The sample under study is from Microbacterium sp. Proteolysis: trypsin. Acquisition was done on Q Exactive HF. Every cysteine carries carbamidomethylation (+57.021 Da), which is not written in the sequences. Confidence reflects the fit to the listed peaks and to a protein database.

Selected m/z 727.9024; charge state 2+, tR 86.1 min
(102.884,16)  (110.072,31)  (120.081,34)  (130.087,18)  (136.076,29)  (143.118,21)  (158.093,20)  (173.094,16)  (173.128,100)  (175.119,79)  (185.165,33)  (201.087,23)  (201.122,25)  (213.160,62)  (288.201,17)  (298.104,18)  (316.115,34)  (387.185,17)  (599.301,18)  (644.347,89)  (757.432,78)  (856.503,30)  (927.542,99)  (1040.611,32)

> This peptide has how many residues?
The peptide is 14 residues long.

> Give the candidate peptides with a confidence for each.
EADVLAVLGGNLQR (99%)

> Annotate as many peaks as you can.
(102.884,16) [unassigned]  (110.072,31) [unassigned]  (120.081,34) [unassigned]  (130.087,18) [unassigned]  (136.076,29) [unassigned]  (143.118,21) [unassigned]  (158.093,20) [y(1)-NH3]  (173.094,16) [a(2)]  (173.128,100) [unassigned]  (175.119,79) [y(1)]  (185.165,33) [int. VL-CO]  (201.087,23) [b(2)]  (201.122,25) [unassigned]  (213.160,62) [int. VL]  (288.201,17) [unassigned]  (298.104,18) [b(3)-H2O]  (316.115,34) [b(3)]  (387.185,17) [unassigned]  (599.301,18) [b(6)]  (644.347,89) [y(6)]  (757.432,78) [y(7)]  (856.503,30) [y(8)]  (927.542,99) [y(9)]  (1040.611,32) [y(10)]

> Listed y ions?
y1, y6, y7, y8, y9 and y10.